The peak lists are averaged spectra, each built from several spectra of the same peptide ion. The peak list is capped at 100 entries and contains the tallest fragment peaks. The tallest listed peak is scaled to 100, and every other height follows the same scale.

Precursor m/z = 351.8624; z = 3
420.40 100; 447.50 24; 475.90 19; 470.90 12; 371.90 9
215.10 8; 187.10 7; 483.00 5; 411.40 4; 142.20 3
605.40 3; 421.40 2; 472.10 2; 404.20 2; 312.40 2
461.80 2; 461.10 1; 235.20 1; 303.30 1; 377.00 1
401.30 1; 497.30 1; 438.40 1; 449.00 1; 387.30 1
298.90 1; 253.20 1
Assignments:
m/z 187.10: a2
m/z 215.10: b2
m/z 371.90: y6++
m/z 411.40: y7-H2O++
m/z 420.40: y7++
m/z 470.90: y8++
m/z 605.40: y5
Putative peptide: ITPHFDVPK
Certainty: 0.98
Molecular formula: C50H76N12O13 | Calculated mass: 1052.5655 Da | Intensity explained: 66% | Bonds covered: 4 of 8 | Protein match: tRNA (uracil(54)-C(5))-methyltransferase (SPAC4G8.07c, Q09833) | Protein positions: 243-251 | Protein's organism: Schizosaccharomyces pombe

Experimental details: Sample species: Schizosaccharomyces pombe. Note that fragmentation was by CID. Fragments were measured at unit resolution, so match them within 0.5 m/z.